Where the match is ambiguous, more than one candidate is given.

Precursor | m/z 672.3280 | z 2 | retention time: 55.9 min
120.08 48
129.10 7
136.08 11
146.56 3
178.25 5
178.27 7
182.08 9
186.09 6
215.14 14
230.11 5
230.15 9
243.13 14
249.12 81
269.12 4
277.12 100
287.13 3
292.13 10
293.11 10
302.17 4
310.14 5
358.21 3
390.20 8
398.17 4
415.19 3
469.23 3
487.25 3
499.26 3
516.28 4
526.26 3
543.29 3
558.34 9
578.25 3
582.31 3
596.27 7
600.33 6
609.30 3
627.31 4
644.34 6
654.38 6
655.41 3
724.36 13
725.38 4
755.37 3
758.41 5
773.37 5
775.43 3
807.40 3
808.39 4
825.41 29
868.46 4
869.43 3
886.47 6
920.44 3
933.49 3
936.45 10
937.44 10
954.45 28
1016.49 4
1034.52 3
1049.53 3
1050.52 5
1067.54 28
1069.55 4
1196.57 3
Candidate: FEIETKQGTQY
Assignment confidence: 99%
Other possibilities: nothing close
Modifications: none
Formula: C60H90N14O21
Calculated monoisotopic mass: 1342.6405 Da
Error: +0.7 ppm
Explained intensity: 76%
Backbone bonds with an ion: 7 of 10
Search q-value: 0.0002
From protein: FACT complex subunit SSRP1 (SSRP1, Q08945)
Neutral mass: 1342.641 Da
Order not shown by the fragments: F1-E2, Q7-T9
What each peak is: 120.08 -> imm F; 136.08 -> imm Y; 182.08 -> y1; 215.14 -> int(EI-CO); 230.11 -> int(TQ); 230.15 -> int(TK); 243.13 -> int(EI); 249.12 -> a2; 269.12 -> int(QGT-H2O); 277.12 -> b2; 287.13 -> int(QGT); 292.13 -> y2-H2O; 293.11 -> y2-NH3; 310.14 -> y2; 358.21 -> int(TKQ); 390.20 -> b3; 487.25 -> int(ETKQ); 578.25 -> y5-H2O; 596.27 -> y5; 724.36 -> y6; 807.40 -> y7-H2O; 808.39 -> y7-NH3; 825.41 -> y7; 936.45 -> y8-H2O; 954.45 -> y8; 1034.52 -> b9; 1049.53 -> y9-H2O; 1050.52 -> y9-NH3; 1067.54 -> y9

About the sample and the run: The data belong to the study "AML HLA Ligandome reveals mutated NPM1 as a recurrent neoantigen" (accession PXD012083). Sample species: Homo sapiens. Conditions of this sample: clinical group: acute myeloid leukemia; extract: HLA-bound peptides (immunoprecipitation). No protease digestion was performed before the peptides were measured. The spectra were recorded with HCD fragmentation.